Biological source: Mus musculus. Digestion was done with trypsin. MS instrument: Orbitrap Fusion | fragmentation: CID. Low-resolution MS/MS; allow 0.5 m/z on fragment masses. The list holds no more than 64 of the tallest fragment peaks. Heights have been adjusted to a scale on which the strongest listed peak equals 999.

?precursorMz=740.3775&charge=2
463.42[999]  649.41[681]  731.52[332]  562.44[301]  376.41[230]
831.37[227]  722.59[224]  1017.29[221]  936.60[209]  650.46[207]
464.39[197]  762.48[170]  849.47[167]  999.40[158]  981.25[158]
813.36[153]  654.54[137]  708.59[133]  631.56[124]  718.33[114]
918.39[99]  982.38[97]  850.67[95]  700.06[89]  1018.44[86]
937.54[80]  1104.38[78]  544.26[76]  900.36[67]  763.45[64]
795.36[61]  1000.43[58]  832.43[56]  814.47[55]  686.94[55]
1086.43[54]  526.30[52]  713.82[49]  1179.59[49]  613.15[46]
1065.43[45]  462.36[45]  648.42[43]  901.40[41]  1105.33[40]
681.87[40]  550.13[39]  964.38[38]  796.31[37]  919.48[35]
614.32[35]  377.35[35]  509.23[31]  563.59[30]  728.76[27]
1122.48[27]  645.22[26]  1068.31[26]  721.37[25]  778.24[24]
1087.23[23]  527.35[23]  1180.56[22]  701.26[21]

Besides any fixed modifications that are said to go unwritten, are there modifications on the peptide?
Yes - a TMT 6/10/11-plex tag on K13.

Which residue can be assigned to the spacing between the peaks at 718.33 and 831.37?
Gap: 113.04 | Match: leucine or isoleucine (L/I) | Residue mass: 113.08

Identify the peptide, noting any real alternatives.
1. GDQGGESSLSVSK[TMT6plex] - 0.99

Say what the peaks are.
y1 at 376.41, y1 iso1 at 377.35, y2 at 463.42, y2 iso1 at 464.39, b6-H2O at 526.30, b6-H2O iso1 at 527.35, b6 at 544.26, y3 at 562.44, y3 iso1 at 563.59, y4 at 649.41, y4 iso1 at 650.46, y11++ at 654.54, b8 at 718.33, parent-H2O++ at 731.52, y5 at 762.48, y5 iso1 at 763.45, b9-H2O at 813.36, b9 at 831.37, y6 at 849.47, y6 iso1 at 850.67, b10-H2O at 900.36, b10 at 918.39, y7 at 936.60, y7 iso1 at 937.54, b11-H2O at 999.40, b12-H2O at 1086.43, b12-H2O iso1 at 1087.23, b12 at 1104.38, b12 iso1 at 1105.33, y10 at 1179.59, y10 iso1 at 1180.56

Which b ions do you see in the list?
b6, b8, b9, b10 and b12.

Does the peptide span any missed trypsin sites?
No missed sites.

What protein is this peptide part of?
Semaphorin-7A (Sema7a, Q9QUR8), residues 266 to 278.